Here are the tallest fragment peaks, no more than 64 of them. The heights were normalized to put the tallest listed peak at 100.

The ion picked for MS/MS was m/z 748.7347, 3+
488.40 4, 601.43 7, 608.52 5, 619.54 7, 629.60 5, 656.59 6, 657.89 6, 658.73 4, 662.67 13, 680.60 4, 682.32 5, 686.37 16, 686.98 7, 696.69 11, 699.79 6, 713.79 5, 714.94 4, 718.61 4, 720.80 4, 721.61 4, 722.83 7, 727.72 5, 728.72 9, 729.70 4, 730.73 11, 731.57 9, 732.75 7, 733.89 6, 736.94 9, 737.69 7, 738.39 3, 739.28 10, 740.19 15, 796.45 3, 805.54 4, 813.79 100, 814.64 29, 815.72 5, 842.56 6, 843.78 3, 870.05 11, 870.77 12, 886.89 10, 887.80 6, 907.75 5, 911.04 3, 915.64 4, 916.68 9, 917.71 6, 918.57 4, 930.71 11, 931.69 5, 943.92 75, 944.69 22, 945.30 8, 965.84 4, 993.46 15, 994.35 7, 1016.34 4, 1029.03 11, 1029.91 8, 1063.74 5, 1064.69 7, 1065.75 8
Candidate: TSAVFIPHGPAHVSDIAQQLR (very high)
PTMs: none
Error: +0.5 ppm
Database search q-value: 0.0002
Precursor neutral mass: 2243.182 Da
Order taken from the database: T1-S2, P7-H8, G9-V13, S14-D15, I16-R21
Peak assignments: 728.72 is y6; 930.71 is y8; 696.69 is y13^2+; 813.79 is y15^2+; 870.05 is y16^2+; 943.92 is y17^2+; 993.46 is y18^2+; 662.67 is y18^3+; 1029.03 is y19^2+; 686.37 is y19^3+; 729.70 is y6 isotope; 931.69 is y8 isotope

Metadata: The sample derives from Selaginella moellendorffii. Sample details: run type: fraction series; material: green tissue; extract: native protein extract, size exclusion chromatography; fraction: SEC fraction 05. Digestion: trypsin. Spectrometer: Orbitrap Fusion Lumos. The fragment scans are low resolution (about ±0.5 m/z).